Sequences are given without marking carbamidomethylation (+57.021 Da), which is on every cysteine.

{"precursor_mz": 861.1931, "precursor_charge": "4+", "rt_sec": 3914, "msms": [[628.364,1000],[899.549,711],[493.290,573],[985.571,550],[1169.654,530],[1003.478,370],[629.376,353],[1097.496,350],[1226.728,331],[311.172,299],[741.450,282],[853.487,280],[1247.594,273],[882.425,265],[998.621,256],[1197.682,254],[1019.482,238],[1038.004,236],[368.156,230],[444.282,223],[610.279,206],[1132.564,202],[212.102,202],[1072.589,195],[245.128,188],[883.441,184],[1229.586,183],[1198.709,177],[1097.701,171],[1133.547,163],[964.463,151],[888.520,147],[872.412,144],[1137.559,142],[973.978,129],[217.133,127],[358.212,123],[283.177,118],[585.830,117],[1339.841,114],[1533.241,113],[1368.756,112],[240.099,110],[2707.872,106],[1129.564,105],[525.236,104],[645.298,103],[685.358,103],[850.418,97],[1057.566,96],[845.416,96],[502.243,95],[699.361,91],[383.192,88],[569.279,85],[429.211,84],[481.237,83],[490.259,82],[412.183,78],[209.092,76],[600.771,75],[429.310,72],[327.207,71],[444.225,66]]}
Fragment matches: 628.364 -> y6; 493.290 -> y9++; 985.571 -> y9; 1169.654 -> y11; 741.450 -> y7; 1247.594 -> b11; 1019.482 -> b9; 1038.004 -> b19++; 444.282 -> y4; 1132.564 -> b10; 1229.586 -> b11-H2O; 964.463 -> b18-H2O++; 888.520 -> y8; 872.412 -> b8; 358.212 -> PFL internal; 850.418 -> b16-H2O++; 383.192 -> PTPS internal; 429.211 -> PSPF internal
Putative IDs:
  ESSVDRPTFLDKDGGLVEEPTPSPFLPSPSLK: 0.90
Formula: C154H241N37O52 | Monoisotopic mass: 3440.7351 Da | Error: +2.4 ppm | Protein match: Trinucleotide repeat-containing gene 6C protein (TNRC6C, Q9HCJ0) | Species: Homo sapiens | Neutral mass: 3440.743 Da | Stretches of unproven order: E1-T8, K12-E19, P20-T21, P22-S23, P27-S28, P29-K32

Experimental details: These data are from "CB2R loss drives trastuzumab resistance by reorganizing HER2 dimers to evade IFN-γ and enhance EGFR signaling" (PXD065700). The sample was taken from Homo sapiens. Sample conditions: strain: HEK293T; material: cells; genotype: wild type. The proteins underwent trypsin digestion. Which instrument and fragmentation? Q Exactive and HCD.